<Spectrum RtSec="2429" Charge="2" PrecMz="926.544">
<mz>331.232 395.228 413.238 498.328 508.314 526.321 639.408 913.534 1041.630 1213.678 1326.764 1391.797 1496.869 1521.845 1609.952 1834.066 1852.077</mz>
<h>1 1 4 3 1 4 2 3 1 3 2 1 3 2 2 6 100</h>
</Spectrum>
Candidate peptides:
#1 ELLGIIGDKPITAAELAK - fairly high, 90%
Mods: none
Calculated monoisotopic mass: 1851.0717 Da
Matched intensity: 95%
Observed mass: 1851.073 Da
Order taken from the database: E1-L2, G7-D8, P10-E15, L16-K18
Peak labels: [(1852.077, "precursor"), (526.321, "b5"), (413.238, "b4"), (498.328, "a5"), (1213.678, "y12"), (913.534, "y9"), (1496.869, "y15"), (1609.952, "y16"), (639.408, "b6"), (1521.845, "b15"), (1326.764, "y13"), (1041.630, "y10"), (331.232, "y3"), (395.228, "b4-H2O"), (508.314, "b5-H2O")]

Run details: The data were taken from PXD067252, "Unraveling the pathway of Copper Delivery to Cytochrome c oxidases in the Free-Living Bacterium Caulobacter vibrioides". Sample from Caulobacter vibrioides NA1000. The protease used was trypsin. The peptides were measured on timsTOF Pro.